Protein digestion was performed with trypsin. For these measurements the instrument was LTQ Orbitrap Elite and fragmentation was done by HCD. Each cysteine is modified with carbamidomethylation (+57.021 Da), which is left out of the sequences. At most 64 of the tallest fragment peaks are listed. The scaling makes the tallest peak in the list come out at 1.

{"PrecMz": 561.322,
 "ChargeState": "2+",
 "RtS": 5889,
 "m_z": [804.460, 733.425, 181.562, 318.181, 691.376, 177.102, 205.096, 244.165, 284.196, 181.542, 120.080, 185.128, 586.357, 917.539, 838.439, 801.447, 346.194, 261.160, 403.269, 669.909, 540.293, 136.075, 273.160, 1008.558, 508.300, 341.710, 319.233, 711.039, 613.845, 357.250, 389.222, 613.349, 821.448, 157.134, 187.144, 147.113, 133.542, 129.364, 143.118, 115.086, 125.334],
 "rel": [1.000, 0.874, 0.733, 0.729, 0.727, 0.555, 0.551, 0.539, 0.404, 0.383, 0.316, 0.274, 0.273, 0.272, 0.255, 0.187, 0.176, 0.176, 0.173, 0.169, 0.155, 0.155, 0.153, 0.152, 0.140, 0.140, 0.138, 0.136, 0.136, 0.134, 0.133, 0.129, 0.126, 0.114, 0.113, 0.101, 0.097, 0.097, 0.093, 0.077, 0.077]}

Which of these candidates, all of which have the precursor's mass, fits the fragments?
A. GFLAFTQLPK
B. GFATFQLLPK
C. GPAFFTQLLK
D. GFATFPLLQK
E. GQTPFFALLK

The answer is A, GFLAFTQLPK. Tally of matched b and y ions: 10 for A, 5 for B, 1 for C, 3 for D and 1 for E.

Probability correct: 99%
What each peak is:
- imm F, 120.08
- y1+, 147.11
- int. LA-CO, 157.13
- a2+, 177.10
- int. LA, 185.13
- b2+, 205.10
- y2+, 244.17
- int. FL, 261.16
- b3+, 318.18
- y3+, 357.25
- b4+, 389.22
- y5+, 586.36
- y6+, 733.43
- y7+, 804.46
- y8+, 917.54